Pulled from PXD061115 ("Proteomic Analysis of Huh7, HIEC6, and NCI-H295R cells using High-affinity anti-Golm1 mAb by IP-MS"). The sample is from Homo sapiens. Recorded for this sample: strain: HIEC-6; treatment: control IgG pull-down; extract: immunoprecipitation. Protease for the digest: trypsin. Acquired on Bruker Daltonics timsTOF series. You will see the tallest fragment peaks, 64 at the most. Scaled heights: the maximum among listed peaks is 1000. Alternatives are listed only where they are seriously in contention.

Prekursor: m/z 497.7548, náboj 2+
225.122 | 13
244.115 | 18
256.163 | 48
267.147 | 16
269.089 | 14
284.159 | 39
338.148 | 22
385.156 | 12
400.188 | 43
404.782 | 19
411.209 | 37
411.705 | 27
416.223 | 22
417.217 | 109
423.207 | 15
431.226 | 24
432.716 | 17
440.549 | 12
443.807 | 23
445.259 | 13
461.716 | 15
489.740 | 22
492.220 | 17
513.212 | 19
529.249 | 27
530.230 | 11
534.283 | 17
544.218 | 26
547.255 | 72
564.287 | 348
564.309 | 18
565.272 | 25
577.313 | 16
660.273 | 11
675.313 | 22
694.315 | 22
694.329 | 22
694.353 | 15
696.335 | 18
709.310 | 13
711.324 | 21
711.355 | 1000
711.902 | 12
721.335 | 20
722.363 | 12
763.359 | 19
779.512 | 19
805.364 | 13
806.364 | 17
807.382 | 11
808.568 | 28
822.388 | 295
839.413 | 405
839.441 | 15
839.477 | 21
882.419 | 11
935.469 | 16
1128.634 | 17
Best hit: (ac)-LQFFQNR
Match confidence: 0.90
Formula: C46H67N13O12
Calculated monoisotopic mass: 993.5032 Da
Mass error: -8.2 ppm
Bond coverage: 4 of 6
Measured neutral mass: 993.495 Da
Order not shown by the fragments: Q5-R7
Marked peaks:
417.22,y3
564.29,y4
711.36,y5
839.41,y6
284.16,b2
431.23,b3
400.19,y3-NH3
547.26,y4-NH3
694.33,y5-NH3
822.39,y6-NH3
256.16,a2